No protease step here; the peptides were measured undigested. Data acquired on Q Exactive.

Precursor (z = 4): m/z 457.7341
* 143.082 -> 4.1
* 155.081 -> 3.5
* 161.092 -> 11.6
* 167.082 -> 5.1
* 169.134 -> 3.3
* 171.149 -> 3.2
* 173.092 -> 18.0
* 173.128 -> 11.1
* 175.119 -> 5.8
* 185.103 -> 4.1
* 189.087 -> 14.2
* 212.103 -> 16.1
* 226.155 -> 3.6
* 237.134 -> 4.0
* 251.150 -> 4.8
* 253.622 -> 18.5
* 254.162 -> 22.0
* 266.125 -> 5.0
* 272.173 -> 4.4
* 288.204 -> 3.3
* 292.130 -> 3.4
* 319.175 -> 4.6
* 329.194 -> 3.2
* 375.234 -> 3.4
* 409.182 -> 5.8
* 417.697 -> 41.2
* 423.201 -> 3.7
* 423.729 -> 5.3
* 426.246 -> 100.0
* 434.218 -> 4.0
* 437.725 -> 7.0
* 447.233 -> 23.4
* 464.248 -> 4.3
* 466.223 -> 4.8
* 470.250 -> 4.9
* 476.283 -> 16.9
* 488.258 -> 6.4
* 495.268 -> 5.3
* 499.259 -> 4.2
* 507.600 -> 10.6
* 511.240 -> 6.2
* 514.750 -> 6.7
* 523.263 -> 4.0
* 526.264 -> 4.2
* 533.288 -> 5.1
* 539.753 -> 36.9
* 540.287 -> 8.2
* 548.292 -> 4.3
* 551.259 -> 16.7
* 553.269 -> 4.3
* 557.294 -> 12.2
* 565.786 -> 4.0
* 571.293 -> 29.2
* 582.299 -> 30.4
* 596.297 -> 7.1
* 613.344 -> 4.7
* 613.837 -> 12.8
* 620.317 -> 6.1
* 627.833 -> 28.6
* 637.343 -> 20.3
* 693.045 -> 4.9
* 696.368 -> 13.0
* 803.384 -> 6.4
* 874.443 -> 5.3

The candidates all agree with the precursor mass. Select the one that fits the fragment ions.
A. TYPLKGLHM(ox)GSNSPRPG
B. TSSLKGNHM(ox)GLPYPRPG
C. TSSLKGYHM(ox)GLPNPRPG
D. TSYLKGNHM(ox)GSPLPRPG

TSSLKGYHM(ox)GLPNPRPG, listed as C. Match counts for b and y ions: 3 for A, 5 for B, 12 for C and 6 for D.

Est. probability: 0.99
Peak annotations: {"426.246": "y4", "539.753": "b10²⁺", "637.343": "y6", "173.092": "y2", "189.087": "b2", "557.294": "b6-NH3", "161.092": "a2", "540.287": "y5", "596.297": "b11²⁺", "437.725": "b8²⁺", "511.240": "b9²⁺", "620.317": "y6-NH3", "874.443": "b8", "319.175": "y6²⁺", "523.263": "y5-NH3", "155.081": "y2-H2O", "329.194": "y3"}